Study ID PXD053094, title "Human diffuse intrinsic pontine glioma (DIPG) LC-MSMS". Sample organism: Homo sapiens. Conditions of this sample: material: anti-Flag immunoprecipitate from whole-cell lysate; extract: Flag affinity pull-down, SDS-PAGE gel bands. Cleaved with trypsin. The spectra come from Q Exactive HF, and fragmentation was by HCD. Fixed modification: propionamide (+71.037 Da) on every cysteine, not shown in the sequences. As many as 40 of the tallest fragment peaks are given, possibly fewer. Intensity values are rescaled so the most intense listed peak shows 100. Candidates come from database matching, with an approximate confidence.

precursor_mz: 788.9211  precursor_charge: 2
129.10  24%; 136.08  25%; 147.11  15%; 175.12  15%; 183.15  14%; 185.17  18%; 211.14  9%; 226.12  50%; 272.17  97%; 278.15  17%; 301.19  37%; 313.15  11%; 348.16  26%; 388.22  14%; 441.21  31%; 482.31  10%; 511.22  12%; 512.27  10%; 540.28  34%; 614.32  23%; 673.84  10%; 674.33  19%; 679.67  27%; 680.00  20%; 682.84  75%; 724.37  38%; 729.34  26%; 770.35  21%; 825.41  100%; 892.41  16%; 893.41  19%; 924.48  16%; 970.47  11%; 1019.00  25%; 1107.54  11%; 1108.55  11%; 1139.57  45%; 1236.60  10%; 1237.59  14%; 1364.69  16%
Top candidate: IVPQSQVPNPESPGK (confidence 99%)
Modified residues: none
Elemental formula: C69H113N19O23
Precursor error: +1.3 ppm
Backbone bonds with an ion: 8 of 14
Protein: YEATS domain-containing protein 2 (YEATS2, Q9ULM3)
Taxon: Homo sapiens
Precursor neutral mass: 1575.828 Da
Residues whose order the peaks leave open: I1-V2, P3-Q4, S5-Q6, P8-N9, P10-E11, P13-G14
Peak identities:
mz,ion
825.41,y8
682.84,y13²⁺
1139.57,y11
301.19,y3
540.28,int PQSQV
441.21,int PQSQ
129.10,y1-H2O
614.32,y6
674.33,y13-NH3²⁺
185.17,a2
1364.69,y13
924.48,y9
147.11,y1
388.22,y4
313.15,int PQS
673.84,y13-H2O²⁺